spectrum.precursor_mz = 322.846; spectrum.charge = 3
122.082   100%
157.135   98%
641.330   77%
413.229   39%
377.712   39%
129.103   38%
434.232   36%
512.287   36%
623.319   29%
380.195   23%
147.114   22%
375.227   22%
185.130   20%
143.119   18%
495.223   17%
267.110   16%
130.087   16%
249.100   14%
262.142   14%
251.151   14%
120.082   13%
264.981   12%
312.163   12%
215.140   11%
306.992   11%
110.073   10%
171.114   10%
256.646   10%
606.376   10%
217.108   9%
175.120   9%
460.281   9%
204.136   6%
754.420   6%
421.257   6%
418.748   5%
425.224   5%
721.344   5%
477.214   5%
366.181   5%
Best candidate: [+42.0106]-VAIEHLDK 0.90
Mods: acetylation on the N-terminus
Molecular formula: C43H71N11O14
Monoisotopic mass: 965.5182 Da
Explained intensity: 56%
Bonds covered: 7 of 7
Protein's organism: Homo sapiens
Measured neutral mass: 965.516 Da
Labelled peaks:
y1	147.11
y2	262.14
y3	375.23
y4	512.29
y4++	256.65
y5	641.33
y6	754.42
y6++	377.71
y7++	413.23
y1-H2O	129.10
y1-NH3	130.09
y5-H2O	623.32
y5-H2O++	312.16
a2	185.13
internal EH-H2O	249.10
internal HL	251.15
internal EH	267.11
internal HLD	366.18
internal IEH	380.20
internal EHLD	495.22
imm H	110.07

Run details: Origin (species): Homo sapiens. The peptides come from proteins digested with trypsin. Tandem mass spectra were obtained by HCD.